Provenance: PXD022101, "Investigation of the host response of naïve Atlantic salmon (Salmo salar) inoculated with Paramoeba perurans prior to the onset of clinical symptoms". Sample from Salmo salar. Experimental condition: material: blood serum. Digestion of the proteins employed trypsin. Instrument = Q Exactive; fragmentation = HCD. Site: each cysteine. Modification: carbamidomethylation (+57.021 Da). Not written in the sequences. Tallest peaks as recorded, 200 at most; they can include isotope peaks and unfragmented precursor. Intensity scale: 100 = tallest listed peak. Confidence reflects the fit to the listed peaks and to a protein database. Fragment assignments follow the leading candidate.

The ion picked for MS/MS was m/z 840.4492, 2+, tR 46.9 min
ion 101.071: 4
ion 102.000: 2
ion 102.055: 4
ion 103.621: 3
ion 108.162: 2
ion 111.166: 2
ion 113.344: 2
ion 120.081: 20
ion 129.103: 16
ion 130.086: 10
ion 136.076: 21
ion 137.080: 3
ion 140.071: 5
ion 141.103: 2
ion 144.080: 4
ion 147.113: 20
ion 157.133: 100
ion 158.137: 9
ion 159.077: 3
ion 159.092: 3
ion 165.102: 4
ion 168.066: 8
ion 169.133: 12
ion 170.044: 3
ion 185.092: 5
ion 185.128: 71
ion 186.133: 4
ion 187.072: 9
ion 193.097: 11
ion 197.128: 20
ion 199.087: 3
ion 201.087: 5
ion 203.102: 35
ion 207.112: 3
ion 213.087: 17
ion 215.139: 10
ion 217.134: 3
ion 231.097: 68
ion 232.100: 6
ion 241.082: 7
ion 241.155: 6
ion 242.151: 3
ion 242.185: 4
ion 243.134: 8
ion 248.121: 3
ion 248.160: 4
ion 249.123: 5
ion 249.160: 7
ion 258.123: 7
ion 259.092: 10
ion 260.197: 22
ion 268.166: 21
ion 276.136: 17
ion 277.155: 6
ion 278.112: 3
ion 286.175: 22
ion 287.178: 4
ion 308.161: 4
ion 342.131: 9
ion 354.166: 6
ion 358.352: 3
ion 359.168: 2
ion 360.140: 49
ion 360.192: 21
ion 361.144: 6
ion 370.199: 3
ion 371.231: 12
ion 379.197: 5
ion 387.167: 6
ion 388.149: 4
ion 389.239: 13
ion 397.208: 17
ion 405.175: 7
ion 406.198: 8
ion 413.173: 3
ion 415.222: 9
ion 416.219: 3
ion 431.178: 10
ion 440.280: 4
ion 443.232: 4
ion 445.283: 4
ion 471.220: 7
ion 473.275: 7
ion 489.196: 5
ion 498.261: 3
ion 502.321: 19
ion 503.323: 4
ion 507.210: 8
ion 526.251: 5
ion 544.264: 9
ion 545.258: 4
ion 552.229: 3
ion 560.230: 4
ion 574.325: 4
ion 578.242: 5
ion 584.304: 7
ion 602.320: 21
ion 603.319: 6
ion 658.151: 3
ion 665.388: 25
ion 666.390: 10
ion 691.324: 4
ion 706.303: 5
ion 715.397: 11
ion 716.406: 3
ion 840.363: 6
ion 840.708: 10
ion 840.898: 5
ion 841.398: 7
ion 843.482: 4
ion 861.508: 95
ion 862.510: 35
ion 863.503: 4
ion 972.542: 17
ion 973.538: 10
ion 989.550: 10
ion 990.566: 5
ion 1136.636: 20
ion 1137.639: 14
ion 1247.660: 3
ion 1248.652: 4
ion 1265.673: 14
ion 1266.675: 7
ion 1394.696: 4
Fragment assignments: 147.113 (y1 +K), 260.197 (y2 +L), 389.239 (y3 +E), 502.321 (y4 +L), 665.388 (y5 +Y), 861.508 (y7 +PV), 989.550 (y8 +Q), 1136.636 (y9 +F), 1265.673 (y10 +E), 185.128 (b2 +AI), 286.175 (b3 +T), 415.222 (b4 +E), 544.264 (b5 +E), 691.324 (b6 +F), 129.103 (y1-H2O), 130.086 (y1-NH3), 242.185 (y2-H2O), 371.231 (y3-H2O), 972.542 (y8-NH3), 1247.660 (y10-H2O), 1248.652 (y10-NH3), 268.166 (b3-H2O), 397.208 (b4-H2O), 526.251 (b5-H2O), 157.133 (a2), 169.133 (PV-CO internal), 197.128 (PV internal), 203.102 (TE-CO internal), 213.087 (TE-H2O internal), 215.139 (IT internal), 231.097 (TE internal), 241.082 (EE-H2O internal), 243.134 (LE internal), 249.160 (YL-CO internal), 259.092 (EE internal), 276.136 (FQ internal), 277.155 (YL internal), 342.131 (TEE-H2O internal), 360.140 (TEE internal), 360.192 (PVY internal), 387.167 (EFQ-H2O internal), 405.175 (EFQ internal), 406.198 (YLE internal), 473.275 (PVYL internal), 507.210 (TEEF internal), 602.320 (PVYLE internal), 715.397 (PVYLEL internal), 101.071 (Imm-Q), 102.055 (Imm-E), 120.081 (Imm-F), 136.076 (Imm-Y), 137.080 (Imm-Y isotope), 158.137 (a2 isotope), 186.133 (b2 isotope), 232.100 (TE internal isotope), 287.178 (b3 isotope), 361.144 (TEE internal isotope), 503.323 (y4 isotope), 603.319 (PVYLE internal isotope), 666.390 (y5 isotope), 716.406 (PVYLEL internal isotope), 862.510 (y7 isotope), 973.538 (y8-NH3 isotope), 1137.639 (y9 isotope), 1266.675 (y10 isotope)
Putative peptide: AITEEFQPVYLELK
Match confidence: very strong, 99%
Modified residues: none; Theoretical neutral mass: 1678.8818 Da; Mass error: +1.2 ppm; Matched intensity: 81%; Protein match: Integrin beta (ITB1, C0HBK5); Protein's organism: Salmo salar; Neutral mass: 1678.884 Da; Stretches of unproven order: A1-I2, P8-V9